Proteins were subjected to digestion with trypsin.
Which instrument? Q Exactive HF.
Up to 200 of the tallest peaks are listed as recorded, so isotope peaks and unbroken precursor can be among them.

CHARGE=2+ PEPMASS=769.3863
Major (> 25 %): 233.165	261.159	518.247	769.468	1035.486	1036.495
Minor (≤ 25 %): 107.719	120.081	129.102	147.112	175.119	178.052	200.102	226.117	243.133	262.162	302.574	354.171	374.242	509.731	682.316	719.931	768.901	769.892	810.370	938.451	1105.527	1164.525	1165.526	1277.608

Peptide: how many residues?
Residue count: 13.

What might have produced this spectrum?
1. IFIEPQQGASYER [99%]

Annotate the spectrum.
imm(F) = 120.081 | y1+ = 175.119 | int(PQ) = 226.117 | a2+ = 233.165 | int(IE) = 243.133 | b2+ = 261.159 | b2+ 13C = 262.162 | b3+ = 374.242 | y9-NH3++ = 509.731 | y9++ = 518.247 | y6+ = 682.316 | y7+ = 810.370 | y9+ = 1035.486 | y9+ 13C = 1036.495 | y10+ = 1164.525 | y10+ 13C = 1165.526 | y11+ = 1277.608

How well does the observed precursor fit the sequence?
Against the calculated m/z of 769.3859, the error is +0.5 ppm.